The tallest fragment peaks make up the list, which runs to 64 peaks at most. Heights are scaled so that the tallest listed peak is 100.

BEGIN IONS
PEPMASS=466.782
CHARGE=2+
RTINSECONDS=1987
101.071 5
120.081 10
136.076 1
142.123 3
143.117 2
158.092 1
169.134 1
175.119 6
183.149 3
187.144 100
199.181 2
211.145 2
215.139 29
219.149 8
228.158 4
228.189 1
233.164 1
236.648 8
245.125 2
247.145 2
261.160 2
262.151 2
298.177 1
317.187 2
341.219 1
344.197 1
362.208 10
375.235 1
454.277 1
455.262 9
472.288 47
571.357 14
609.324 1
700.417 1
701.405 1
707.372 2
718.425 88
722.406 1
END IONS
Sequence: TIFVPLSR (near certain)
Chemical formula: C44H73N11O11
Share of listed intensity explained: 93%
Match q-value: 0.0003
Precursor neutral mass: 931.549 Da
Ion assignments: imm. F at 120.081, y1-NH3 at 158.092, y1 at 175.119, PL-CO internal at 183.149, a2 at 187.144, PL internal at 211.145, b2 at 215.139, FV-CO internal at 219.149, IF-CO internal at 233.164, y4++ at 236.648, y2-NH3 at 245.125, FV internal at 247.145, IF internal at 261.160, y2 at 262.151, PLS internal at 298.177, b3-H2O at 344.197, b3 at 362.208, y3 at 375.235, y4-H2O at 454.277, y4-NH3 at 455.262, y4 at 472.288, y5 at 571.357, y6-H2O at 700.417, y6-NH3 at 701.405, y6 at 718.425

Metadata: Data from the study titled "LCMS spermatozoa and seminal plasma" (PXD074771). Derived from Equus caballus. Ejaculates separated into seminal plasma and sperm pellet; proteins digested and analysed by Vanquish nanoLC with Orbitrap Exploris 240 in DDA mode; Sequest HT search against horse UniProt proteome, 1% FDR. Sample conditions: material: seminal plasma. Proteins were digested with trypsin. Fragmented by HCD.